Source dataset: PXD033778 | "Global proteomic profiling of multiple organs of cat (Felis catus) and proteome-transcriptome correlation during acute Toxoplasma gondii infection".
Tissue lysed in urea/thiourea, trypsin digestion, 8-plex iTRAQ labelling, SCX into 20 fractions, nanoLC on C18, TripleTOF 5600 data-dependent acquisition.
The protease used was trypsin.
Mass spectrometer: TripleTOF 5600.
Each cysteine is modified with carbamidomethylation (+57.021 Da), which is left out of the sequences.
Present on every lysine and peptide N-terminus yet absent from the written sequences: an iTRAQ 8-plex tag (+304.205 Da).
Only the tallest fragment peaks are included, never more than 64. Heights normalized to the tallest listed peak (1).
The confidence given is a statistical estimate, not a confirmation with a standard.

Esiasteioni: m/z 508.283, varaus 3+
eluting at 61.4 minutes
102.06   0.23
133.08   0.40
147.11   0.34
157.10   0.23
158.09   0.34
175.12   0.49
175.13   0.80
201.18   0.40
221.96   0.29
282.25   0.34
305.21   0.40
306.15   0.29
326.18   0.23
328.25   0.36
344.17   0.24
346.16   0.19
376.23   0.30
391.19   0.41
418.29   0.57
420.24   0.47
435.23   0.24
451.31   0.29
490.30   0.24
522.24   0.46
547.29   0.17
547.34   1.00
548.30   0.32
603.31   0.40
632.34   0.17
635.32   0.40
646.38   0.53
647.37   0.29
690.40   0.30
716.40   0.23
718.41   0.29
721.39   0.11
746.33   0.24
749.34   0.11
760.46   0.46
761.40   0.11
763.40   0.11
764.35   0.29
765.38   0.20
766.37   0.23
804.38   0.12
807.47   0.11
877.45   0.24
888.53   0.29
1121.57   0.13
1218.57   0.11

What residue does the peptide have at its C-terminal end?
Arginine (R).

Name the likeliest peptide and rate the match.
IEVIEIMTDR - 99%

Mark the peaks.
- y1, 175.12
- y3, 391.19
- y4, 522.24
- y5, 635.32
- y6, 764.35
- y7, 877.45
- y8 3+, 326.18
- b1, 418.29
- b2, 547.34
- b5, 888.53
- y1-NH3, 158.09
- cleaved tag, 305.21